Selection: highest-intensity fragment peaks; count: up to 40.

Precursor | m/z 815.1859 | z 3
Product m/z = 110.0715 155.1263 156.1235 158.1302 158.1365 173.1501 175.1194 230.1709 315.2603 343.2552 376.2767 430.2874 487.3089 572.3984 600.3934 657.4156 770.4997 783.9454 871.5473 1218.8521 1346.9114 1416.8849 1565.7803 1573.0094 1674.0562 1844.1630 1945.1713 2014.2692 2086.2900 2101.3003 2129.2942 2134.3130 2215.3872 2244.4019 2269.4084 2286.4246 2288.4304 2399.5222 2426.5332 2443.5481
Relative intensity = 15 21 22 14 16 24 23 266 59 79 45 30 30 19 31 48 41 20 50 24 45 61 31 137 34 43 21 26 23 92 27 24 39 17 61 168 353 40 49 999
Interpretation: [TMT6plex]-ISGLGLTPEQK[TMT6plex]QK[TMT6plex]K[TMT6plex], 0.99
PTMs: a TMT 6/10/11-plex tag on the N-terminus, a TMT 6/10/11-plex tag on K11, a TMT 6/10/11-plex tag on K13 and a TMT 6/10/11-plex tag on K14; Precursor error: +0.6 ppm; Observed mass: 2442.536 Da
Ions assigned:
376.2767 → y1 +K[TMT6plex]
1218.8521 → y4 +K[TMT6plex]QK[TMT6plex]
1346.9114 → y5 +Q
1573.0094 → y7 +PE
1674.0562 → y8 +T
1844.1630 → y10 +GL
2014.2692 → y12 +GL
2101.3003 → y13 +S
343.2552 → b1 +[TMT6plex]-I
430.2874 → b2 +S
487.3089 → b3 +G
600.3934 → b4 +L
657.4156 → b5 +G
770.4997 → b6 +L
871.5473 → b7 +T
315.2603 → a1
572.3984 → a4
2443.5481 → precursor
230.1709 → intact tag

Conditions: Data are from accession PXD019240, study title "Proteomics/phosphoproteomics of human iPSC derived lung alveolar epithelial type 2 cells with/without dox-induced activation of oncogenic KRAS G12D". The analysed material came from Homo sapiens. Recorded for this sample: strain: iPSC line with NKX2-1 GFP and SFTPC tdTomato reporters; material: iPSC-derived alveolar epithelial type 2 cells; genotype: doxycycline-inducible KRAS G12D in AAVS1; extract: whole proteome; tmt mix: doxycycline vs vehicle. Protease: trypsin. The measurements were made on Q Exactive HF-X. These are deconvoluted peaks, so an ion of higher charge, the precursor included, can appear at its 1+ m/z.